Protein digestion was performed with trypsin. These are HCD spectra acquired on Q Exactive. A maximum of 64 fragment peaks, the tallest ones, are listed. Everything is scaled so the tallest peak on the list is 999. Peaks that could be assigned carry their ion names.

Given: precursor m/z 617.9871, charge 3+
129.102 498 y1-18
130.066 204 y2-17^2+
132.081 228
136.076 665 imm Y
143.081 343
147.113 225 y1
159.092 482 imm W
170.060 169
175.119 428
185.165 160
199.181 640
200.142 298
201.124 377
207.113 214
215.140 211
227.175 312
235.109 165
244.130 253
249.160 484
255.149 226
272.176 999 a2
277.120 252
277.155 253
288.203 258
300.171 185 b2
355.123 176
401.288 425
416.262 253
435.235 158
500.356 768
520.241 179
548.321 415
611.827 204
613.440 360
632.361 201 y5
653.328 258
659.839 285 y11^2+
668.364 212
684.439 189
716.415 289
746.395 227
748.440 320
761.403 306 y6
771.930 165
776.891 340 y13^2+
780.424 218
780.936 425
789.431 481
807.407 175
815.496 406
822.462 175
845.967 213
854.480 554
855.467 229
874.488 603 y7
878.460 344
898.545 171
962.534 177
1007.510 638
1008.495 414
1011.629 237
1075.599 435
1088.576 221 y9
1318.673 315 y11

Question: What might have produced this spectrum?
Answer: WIAYTEDVLEDLKEK [0.99]
Another precursor seems to contribute: AAFEDKILM[Oxidation]SDIVILR, charge 3, m/z 617.34; its peaks: 143.08 -> b2 | 175.12 -> y1 | 288.20 -> y2 | 401.29 -> y3 | 500.36 -> y4 | 613.44 -> y5 | 815.50 -> y7 | 962.53 -> y8